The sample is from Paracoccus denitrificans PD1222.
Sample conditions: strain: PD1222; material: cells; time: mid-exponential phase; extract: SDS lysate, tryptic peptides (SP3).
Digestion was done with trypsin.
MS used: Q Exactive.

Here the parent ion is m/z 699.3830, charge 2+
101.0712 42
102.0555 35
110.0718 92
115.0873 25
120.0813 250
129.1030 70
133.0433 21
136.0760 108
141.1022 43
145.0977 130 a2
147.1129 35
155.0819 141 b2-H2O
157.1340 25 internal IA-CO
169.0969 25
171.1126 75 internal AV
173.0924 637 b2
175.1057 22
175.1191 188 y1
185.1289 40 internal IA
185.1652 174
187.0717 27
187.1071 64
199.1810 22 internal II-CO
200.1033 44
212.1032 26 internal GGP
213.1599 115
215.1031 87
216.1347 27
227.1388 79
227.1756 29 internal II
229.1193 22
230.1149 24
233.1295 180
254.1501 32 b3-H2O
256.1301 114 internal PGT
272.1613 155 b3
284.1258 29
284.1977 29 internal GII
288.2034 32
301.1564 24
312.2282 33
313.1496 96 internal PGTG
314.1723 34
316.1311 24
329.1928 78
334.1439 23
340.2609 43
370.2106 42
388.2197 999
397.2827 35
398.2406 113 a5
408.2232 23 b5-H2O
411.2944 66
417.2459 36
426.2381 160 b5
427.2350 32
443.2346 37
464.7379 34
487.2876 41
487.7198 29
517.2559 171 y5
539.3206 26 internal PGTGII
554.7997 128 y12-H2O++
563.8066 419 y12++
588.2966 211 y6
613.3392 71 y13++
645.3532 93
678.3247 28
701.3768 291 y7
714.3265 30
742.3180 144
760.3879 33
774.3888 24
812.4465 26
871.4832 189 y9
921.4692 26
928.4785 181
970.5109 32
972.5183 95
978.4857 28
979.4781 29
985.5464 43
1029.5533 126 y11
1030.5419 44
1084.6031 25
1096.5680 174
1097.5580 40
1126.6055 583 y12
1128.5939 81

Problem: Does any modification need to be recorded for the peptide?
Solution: No, there is none to report.

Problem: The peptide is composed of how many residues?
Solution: Residue count: 15.

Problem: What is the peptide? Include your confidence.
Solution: TAVPGTGIIAGGPMR, 0.99

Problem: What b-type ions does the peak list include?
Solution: b2, b3 and b5.

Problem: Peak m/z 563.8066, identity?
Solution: m/z 563.8066: y12++, the last 12 residues (PGTGIIAGGPMR), charge 2+.

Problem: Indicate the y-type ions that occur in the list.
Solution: y1, y5, y6, y7, y9, y11, y12 and y13.

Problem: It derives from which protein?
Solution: Small ribosomal subunit protein uS5 (rpsE, A1B044), residues 108 to 122.